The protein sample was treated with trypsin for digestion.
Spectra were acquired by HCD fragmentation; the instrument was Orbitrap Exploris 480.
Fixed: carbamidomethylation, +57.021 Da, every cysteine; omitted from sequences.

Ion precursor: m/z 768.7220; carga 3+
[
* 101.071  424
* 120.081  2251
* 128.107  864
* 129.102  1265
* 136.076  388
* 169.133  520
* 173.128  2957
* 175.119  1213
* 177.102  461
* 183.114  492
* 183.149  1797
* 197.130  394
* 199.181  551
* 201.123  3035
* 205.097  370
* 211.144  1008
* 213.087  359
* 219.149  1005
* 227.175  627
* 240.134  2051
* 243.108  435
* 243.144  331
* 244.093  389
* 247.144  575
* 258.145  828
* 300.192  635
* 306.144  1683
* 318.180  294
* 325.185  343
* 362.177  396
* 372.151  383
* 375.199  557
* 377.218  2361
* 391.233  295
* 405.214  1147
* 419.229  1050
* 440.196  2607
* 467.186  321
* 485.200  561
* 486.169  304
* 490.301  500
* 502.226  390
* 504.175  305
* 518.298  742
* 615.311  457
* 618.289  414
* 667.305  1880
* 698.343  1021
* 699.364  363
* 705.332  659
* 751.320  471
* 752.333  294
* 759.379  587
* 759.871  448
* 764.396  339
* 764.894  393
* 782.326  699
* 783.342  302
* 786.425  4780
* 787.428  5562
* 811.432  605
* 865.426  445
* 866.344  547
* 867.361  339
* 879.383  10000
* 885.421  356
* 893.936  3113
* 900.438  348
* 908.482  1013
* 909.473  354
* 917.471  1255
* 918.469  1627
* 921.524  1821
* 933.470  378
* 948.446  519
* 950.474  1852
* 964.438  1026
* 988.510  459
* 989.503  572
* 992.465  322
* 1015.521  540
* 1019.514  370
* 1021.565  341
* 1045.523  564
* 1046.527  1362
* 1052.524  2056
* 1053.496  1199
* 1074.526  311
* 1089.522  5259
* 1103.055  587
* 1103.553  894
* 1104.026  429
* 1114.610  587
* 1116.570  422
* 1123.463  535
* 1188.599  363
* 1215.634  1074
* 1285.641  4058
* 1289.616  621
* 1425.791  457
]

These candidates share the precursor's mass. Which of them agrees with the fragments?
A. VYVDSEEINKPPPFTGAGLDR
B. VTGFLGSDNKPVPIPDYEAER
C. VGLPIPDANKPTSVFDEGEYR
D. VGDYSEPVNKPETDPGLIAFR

B, which is VTGFLGSDNKPVPIPDYEAER. Ion matches (b and y): 3 for A, 23 for B, 3 for C and 5 for D.

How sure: secure, 99%
Fragment annotation: 879.383 is y7; 1089.522 is y9; 1285.641 is y11; 893.936 is y16++; 201.123 is b2; 173.128 is a2; 440.196 is y7++; 377.218 is a4; 120.081 is imm. F; 1052.524 is y19++; 240.134 is b3-H2O; 667.305 is y5; 950.474 is y17++; 183.149 is PI-CO internal; 306.144 is TGF internal; 175.119 is y1; 405.214 is b4; 1215.634 is b12; 419.229 is TGFL internal; 211.144 is PI internal; 1103.553 is y20++ isotope; 258.145 is b3; 518.298 is b5; 782.326 is y6; 1103.055 is y20++; 375.199 is y3; 169.133 is PV-CO internal; 490.301 is a5; 183.114 is b2-H2O; 177.102 is GF-CO internal; 865.426 is y15++; 1116.570 is b11; 197.130 is PV internal; 764.894 is y13++ isotope; 136.076 is imm. Y; 205.097 is GF internal; 1019.514 is b10; 1188.599 is y10; 213.087 is PD internal; 885.421 is y16-NH3++; 764.396 is y13++; 243.144 is NK internal; 992.465 is y8; 318.180 is GFL internal
Further peaks fit a co-eluting peptide: VFDQGAMPGPVNFR, 2+, precursor 767.88. Ions: 247.144 is b2; 618.289 is b6; 786.425 is y7; 917.471 is y8; 988.510 is y9; 1045.523 is y10